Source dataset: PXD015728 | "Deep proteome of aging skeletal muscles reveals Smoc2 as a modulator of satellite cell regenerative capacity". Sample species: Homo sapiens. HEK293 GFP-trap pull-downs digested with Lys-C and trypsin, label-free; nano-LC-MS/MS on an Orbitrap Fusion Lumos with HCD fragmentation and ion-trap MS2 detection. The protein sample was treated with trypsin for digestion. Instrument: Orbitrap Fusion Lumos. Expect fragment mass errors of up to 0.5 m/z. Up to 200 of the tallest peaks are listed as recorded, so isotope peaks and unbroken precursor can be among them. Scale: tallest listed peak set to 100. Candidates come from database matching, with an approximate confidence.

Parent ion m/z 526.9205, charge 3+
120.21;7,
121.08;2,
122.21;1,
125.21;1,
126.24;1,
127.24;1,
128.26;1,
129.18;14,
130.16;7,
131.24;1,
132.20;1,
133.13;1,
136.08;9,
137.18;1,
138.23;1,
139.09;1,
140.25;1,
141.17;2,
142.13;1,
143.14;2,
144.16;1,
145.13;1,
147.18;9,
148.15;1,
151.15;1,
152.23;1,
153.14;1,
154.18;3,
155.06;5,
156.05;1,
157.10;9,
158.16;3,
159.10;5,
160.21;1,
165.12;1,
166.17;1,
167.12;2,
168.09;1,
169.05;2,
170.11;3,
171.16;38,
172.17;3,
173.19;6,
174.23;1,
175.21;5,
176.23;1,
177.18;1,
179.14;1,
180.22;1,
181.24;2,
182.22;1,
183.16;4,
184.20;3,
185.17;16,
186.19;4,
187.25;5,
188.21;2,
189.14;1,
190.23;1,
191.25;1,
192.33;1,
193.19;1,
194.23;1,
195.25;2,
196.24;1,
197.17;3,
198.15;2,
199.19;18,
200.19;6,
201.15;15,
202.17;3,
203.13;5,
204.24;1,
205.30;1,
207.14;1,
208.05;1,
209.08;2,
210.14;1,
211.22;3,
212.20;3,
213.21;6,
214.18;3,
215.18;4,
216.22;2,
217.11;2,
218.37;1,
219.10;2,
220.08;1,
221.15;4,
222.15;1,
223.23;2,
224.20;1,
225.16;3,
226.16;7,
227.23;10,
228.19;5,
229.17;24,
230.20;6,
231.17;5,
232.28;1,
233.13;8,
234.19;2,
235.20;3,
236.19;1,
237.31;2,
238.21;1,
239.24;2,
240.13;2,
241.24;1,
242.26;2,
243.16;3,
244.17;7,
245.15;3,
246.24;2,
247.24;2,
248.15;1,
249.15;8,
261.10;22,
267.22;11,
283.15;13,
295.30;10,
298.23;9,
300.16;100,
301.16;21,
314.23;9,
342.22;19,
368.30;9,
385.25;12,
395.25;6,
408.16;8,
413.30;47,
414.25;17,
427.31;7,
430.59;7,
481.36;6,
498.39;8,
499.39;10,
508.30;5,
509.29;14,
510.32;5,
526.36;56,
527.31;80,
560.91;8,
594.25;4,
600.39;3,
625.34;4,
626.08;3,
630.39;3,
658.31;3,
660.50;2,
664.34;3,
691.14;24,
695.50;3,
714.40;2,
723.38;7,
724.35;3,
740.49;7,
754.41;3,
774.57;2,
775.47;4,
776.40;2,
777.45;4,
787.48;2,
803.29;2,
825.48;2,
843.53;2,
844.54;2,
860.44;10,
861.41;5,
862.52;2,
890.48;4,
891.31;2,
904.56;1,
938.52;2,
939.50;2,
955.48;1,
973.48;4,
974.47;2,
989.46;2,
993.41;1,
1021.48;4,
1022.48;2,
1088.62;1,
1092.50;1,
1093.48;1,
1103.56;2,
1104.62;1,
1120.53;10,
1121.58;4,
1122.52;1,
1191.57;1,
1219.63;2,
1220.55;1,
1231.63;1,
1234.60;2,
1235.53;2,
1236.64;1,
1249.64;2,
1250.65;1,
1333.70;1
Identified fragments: y1 +K = 147.18 | y2 +N = 261.10 | y5 +CMV = 594.25 | y6 +E = 723.38 | y7 +H = 860.44 | y8 +L = 973.48 | y9 +F = 1120.53 | y9^2+ = 560.91 | y10 +E = 1249.64 | y10^2+ = 625.34 | y11^2+ +M = 691.14 | y12^2+ +V = 740.49 | b2 +VV = 199.19 | y1-18 = 129.18 | y3-18 = 342.22 | a2 = 171.16 | imm. F = 120.21 | y6 isotope = 724.35 | y7 isotope = 861.41 | y8 isotope = 974.47 | y9 isotope = 1121.58 | y10 isotope = 1250.65
First choice: VVMEFLHECMVNK
Estimated probability: 99%
Lower-ranked matches: none
Modified residues: none; Elemental formula: C69H111N17O19S3; Calculated monoisotopic mass: 1577.7404 Da; Precursor error: -0.5 ppm; Explained intensity: 20%; Source protein: DBIRD complex subunit ZNF326 (ZNF326, Q5BKZ1); Protein positions: 352-364; Observed mass: 1577.740 Da